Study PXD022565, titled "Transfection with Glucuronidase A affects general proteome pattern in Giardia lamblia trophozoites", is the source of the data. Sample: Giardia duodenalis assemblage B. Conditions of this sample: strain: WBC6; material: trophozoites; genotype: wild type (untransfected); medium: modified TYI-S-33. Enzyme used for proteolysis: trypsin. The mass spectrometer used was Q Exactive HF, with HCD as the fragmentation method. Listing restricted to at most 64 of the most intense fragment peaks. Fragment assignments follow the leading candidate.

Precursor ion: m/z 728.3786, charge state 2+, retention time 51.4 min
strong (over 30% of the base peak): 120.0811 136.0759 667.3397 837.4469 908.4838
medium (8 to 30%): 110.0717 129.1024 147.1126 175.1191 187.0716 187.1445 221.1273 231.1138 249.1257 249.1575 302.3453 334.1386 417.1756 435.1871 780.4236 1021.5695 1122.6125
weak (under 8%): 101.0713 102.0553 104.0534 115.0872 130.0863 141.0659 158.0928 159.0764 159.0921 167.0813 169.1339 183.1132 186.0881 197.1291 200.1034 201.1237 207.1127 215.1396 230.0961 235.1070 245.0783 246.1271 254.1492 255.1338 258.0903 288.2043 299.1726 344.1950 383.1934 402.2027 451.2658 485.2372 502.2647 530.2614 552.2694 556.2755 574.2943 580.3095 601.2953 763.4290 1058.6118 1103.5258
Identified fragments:
m/z 908.4838: y_8+
m/z 837.4469: y_7+
m/z 120.0811: Imm-F
m/z 136.0759: Imm-Y
m/z 667.3397: y_5+
m/z 1021.5695: y_9+
m/z 175.1191: y_1+
m/z 1122.6125: y_10+
m/z 187.0716: b_2+
m/z 417.1756: b_4-H2O+
m/z 231.1138: internal-FT-H2O
m/z 780.4236: y_6+
m/z 249.1257: internal-FT
m/z 334.1386: b_3+
m/z 187.1445: internal-TL-CO
m/z 221.1273: internal-FT-CO
m/z 435.1871: b_4+
m/z 530.2614: b_5-H2O+
m/z 159.0764: a_2+
m/z 197.1291: internal-TL-H2O
m/z 201.1237: internal-IS
m/z 451.2658: y_3+
m/z 580.3095: y_4+
m/z 102.0553: Imm-E
m/z 215.1396: internal-TL
m/z 601.2953: b_6-H2O+
m/z 158.0928: y_1-NH3+
m/z 288.2043: y_2+
m/z 183.1132: internal-IS-H2O
Peptide call: GEFTLAGISEYIR - 99%
Error: +1.4 ppm; Intensity explained: 71%; Bond coverage: 11 of 12; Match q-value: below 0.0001; Measured neutral mass: 1454.743 Da